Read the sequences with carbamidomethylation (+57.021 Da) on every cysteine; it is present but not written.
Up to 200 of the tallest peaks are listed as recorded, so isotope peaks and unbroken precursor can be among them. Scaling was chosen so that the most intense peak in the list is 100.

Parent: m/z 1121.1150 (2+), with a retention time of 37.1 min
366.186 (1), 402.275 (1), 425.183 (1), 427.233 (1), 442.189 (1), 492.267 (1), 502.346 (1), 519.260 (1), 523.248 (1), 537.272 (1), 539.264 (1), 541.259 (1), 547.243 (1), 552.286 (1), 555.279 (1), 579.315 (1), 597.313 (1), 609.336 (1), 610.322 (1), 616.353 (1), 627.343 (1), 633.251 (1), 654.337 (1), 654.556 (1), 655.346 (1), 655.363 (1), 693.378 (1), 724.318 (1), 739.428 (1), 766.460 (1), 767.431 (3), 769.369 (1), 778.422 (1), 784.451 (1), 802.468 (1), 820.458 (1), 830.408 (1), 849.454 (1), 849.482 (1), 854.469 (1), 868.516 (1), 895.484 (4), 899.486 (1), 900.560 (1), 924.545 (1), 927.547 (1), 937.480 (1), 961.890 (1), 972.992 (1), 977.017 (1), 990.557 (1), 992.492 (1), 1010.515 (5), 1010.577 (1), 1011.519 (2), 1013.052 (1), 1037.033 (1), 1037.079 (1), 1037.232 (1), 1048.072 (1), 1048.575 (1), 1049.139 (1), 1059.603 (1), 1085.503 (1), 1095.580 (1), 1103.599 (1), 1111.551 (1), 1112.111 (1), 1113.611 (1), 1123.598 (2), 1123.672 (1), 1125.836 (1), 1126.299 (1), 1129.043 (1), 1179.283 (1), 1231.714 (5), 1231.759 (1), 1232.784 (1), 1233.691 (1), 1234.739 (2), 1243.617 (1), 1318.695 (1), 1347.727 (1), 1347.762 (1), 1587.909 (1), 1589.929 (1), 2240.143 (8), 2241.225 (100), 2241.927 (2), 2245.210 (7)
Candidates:
  LGPDATVIQDPPLGTGHAVLAAK	60%
Fragment matches: 402.275 = y4, 537.272 = b6-H2O, 555.279 = b6, 616.353 = y13^2+, 654.337 = b7, 766.460 = y8, 767.431 = b8, 849.482 = y9-H2O, 895.484 = b9, 977.017 = b20^2+, 992.492 = b10-H2O, 1010.515 = b10, 1011.519 = b10 isotope, 1048.072 = b22^2+, 1048.575 = b22^2+ isotope, 1112.111 = parent-H2O^2+, 1231.714 = y13, 2241.225 = parent

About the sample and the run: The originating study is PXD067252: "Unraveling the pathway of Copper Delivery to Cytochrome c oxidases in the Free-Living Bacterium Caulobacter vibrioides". The sample material stems from Caulobacter vibrioides NA1000. Sample conditions: strain: NA1000; material: whole cells. Cleavage enzyme: trypsin. Which instrument? timsTOF Pro.